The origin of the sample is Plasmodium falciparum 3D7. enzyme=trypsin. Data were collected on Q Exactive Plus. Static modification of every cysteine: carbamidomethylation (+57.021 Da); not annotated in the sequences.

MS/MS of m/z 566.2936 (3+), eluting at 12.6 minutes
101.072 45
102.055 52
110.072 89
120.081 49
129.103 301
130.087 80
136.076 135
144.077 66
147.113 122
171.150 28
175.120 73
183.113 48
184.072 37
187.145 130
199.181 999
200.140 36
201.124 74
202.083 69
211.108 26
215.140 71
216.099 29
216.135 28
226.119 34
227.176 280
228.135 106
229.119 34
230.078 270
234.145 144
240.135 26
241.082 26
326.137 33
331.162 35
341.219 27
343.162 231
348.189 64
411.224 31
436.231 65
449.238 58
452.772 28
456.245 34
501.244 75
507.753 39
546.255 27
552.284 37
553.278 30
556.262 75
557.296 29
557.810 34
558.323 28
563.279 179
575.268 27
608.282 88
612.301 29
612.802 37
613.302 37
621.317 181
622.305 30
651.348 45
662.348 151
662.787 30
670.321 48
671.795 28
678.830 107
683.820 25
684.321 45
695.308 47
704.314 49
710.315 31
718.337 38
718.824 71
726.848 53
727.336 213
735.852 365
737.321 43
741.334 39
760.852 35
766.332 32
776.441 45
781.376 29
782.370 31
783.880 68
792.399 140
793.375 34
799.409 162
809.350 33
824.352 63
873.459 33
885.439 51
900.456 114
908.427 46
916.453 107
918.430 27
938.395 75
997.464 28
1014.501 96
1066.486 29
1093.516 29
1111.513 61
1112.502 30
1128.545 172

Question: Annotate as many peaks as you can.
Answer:
147.11	y1
234.15	y2
348.19	y3
449.24	y4
563.28	y5
662.35	y6
799.41	y7
900.46	y8
1014.50	y9
507.75	y9 2+
1128.55	y10
621.32	y11 2+
678.83	y12 2+
735.85	y13 2+
792.40	y14 2+
227.18	b2
341.22	b3
456.25	b4
129.10	y1-H2O
130.09	y1-NH3
216.14	y2-H2O
331.16	y3-NH3
546.26	y5-NH3
997.46	y9-NH3
1111.51	y10-NH3
556.26	y10-NH3 2+
612.80	y11-NH3 2+
670.32	y12-NH3 2+
726.85	y13-H2O 2+
727.34	y13-NH3 2+
783.88	y14-NH3 2+
199.18	a2
184.07	int. NS-H2O
200.14	int. LN-CO
201.12	int. DI-CO
202.08	int. NS
216.10	int. NT
228.14	int. LN
229.12	int. DI
230.08	int. ND
343.16	int. LND
110.07	imm(H)
613.30	y11-NH3 2+ isotope

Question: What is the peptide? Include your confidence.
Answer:
1. ILNDINNTHVNTNSK	99%

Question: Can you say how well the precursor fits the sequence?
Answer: The theoretical m/z is 566.2919, which gives an error of +2.9 ppm.

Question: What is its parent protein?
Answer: Ubiquitin-like domain-containing protein (PF3D7_1125200, A0A143ZYV5), residues 96 to 110.